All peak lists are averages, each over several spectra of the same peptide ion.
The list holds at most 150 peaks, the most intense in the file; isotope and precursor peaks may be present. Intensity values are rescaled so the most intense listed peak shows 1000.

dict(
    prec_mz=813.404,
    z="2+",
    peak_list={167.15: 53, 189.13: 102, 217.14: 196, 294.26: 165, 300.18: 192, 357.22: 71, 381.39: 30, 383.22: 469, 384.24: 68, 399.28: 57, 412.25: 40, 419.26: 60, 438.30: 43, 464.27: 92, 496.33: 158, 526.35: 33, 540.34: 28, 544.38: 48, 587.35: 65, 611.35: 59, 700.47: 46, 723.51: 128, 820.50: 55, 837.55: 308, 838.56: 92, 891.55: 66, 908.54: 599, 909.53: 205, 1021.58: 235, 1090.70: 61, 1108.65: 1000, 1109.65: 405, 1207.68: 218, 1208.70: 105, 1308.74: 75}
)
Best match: DTTTVSLANLNSDFK
Probability correct: 0.99
Intensity explained: 81%
Order not fixed by the main ion series: D1-T2, L10-N11, S12-D13, F14-K15
Peaks accounted for:
a2	189.13
b2	217.14
y2	294.26
b3-H2O	300.18
b4	419.26
y4	496.33
b6-H2O	587.35
b7-H2O	700.47
y6	723.51
y7-NH3	820.50
y7	837.55
y7 M+1	838.56
y8-NH3	891.55
y8	908.54
y8 M+1	909.53
y9	1021.58
y10-H2O	1090.70
y10	1108.65
y10 M+1	1109.65
y11	1207.68
y11 M+1	1208.70
y12	1308.74

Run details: Sample organism: Zea mays. Fragmentation was done with HCD. Fragment m/z values are accurate only to about 0.5.